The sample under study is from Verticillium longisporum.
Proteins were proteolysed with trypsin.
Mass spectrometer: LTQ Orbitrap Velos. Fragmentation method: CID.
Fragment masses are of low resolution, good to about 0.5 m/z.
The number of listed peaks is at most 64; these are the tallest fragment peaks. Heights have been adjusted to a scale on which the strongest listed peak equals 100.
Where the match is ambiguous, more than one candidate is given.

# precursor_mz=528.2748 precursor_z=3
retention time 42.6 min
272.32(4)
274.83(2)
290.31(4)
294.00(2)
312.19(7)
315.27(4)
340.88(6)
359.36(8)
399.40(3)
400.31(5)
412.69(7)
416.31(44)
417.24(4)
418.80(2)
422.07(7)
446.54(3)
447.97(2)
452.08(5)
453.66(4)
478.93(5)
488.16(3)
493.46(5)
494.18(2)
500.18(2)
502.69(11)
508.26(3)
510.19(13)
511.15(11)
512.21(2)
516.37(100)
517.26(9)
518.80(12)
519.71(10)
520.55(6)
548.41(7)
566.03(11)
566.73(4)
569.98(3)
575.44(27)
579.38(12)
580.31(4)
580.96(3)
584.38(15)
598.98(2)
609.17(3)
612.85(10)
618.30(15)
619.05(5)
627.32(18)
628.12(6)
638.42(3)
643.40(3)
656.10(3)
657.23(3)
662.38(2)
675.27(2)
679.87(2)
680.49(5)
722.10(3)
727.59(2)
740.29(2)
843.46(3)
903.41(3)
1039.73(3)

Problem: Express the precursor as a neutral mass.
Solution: The neutral mass is 1581.803 Da, from (m/z − 1.00728) × 3.

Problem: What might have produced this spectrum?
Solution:
* ESIPVTLYTYGSPR	firm, 99%

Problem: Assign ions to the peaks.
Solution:
272.32 y2
312.19 b3-H2O
359.36 y3
416.31 y4
417.24 y4 iso1
478.93 y8++
502.69 b9++
575.44 b10-H2O++
579.38 y5
580.31 y5 iso1
584.38 b10++
612.85 b11++
618.30 y11-H2O++
627.32 b6 or y11++
680.49 y6
727.59 y13++
843.46 y7
903.41 b8